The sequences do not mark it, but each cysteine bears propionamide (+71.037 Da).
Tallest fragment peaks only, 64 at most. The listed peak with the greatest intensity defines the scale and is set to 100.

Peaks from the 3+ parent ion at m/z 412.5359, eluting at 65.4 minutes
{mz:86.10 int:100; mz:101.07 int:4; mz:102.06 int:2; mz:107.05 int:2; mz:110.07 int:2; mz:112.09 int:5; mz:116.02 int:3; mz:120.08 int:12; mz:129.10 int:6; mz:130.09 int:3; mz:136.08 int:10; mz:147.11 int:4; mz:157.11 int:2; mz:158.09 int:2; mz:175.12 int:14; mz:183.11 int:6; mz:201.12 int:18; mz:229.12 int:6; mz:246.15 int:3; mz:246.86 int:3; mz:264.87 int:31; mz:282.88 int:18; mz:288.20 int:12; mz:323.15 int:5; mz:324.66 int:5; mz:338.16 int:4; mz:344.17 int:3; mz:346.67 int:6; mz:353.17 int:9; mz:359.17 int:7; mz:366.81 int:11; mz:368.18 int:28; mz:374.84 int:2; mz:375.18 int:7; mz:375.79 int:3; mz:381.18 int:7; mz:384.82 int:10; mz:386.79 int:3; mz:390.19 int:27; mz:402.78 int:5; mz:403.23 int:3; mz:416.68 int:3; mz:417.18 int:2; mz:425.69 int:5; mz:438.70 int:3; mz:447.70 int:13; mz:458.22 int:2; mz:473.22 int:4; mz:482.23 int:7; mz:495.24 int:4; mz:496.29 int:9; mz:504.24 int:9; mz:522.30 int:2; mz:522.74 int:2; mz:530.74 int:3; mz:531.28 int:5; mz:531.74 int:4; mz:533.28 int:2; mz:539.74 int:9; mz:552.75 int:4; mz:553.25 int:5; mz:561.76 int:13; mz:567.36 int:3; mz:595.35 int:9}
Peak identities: {"y1": 175.12, "y5^2": 346.67, "y6^2": 390.19, "y7^2": 447.70, "y8^2": 504.24, "b2": 229.12, "y1-18": 157.11, "y1-17": 158.09, "y5-17^2": 338.16, "y6-18^2": 381.18, "y7-18^2": 438.70, "y8-18^2": 495.24, "a1": 102.06, "a2": 201.12, "imm(L/I)": 86.10, "imm(R-17)": 112.09}
First choice: EVLDSETLCR
P(correct): 60%
Also possible: TLMGQCQDLR (prob. 10%)
More than one sequence is compatible with the scan.
Precursor neutral mass: 1234.586 Da

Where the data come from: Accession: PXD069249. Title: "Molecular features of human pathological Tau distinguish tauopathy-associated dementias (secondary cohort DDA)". This sample is of Homo sapiens origin. Sample details: material: brain tissue, Brodmann area 39; extract: sarkosyl-insoluble fraction; clinical group: corticobasal degeneration. Digestion was done with trypsin. Peptides were fragmented with HCD and the spectra were recorded on Q Exactive HF.